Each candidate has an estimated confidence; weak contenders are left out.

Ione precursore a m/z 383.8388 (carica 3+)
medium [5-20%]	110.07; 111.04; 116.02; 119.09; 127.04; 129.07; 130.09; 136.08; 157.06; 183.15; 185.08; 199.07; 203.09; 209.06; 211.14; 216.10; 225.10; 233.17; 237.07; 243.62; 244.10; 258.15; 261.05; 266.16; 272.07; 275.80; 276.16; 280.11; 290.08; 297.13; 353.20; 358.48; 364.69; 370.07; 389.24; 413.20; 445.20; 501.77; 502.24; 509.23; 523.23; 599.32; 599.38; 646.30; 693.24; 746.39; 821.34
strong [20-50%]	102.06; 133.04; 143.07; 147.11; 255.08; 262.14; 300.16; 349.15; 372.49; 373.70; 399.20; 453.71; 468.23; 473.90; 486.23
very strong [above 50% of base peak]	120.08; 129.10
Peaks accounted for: y2 = 262.14 | y3 = 399.20 | y4 = 486.23 | y4 2+ = 243.62 | y5 = 599.32 | y5 2+ = 300.16 | y6 = 746.39 | y6 2+ = 373.70 | y7 2+ = 453.71 | b2 = 244.10 | y4-H2O = 468.23 | y6-H2O 2+ = 364.69 | y7-NH3 2+ = 445.20 | y8-H2O 2+ = 509.23 | a2 = 216.10 | int(SHK) = 353.20 | imm. E = 102.06 | imm. H = 110.07 | imm. F = 120.08 | imm. C(cam) = 133.04
Assignment: NEC[Carbamidomethyl]FLSHKD
Match confidence: 99%
Modified residues: carbamidomethylation on C3 | Molecular formula: C48H72N14O17S | Calculated mass: 1148.4921 Da | Intensity explained: 39% | Bond coverage: 6 of 8 | Protein's organism: Bos taurus | Measured neutral mass: 1148.495 Da | Order not fixed by the main ion series: N1-E2, K8-D9

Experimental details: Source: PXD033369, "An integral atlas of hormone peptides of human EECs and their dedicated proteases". This sample is of Homo sapiens origin. Digestion protocol: none (no protease). MS/MS acquired on Orbitrap Exploris 480.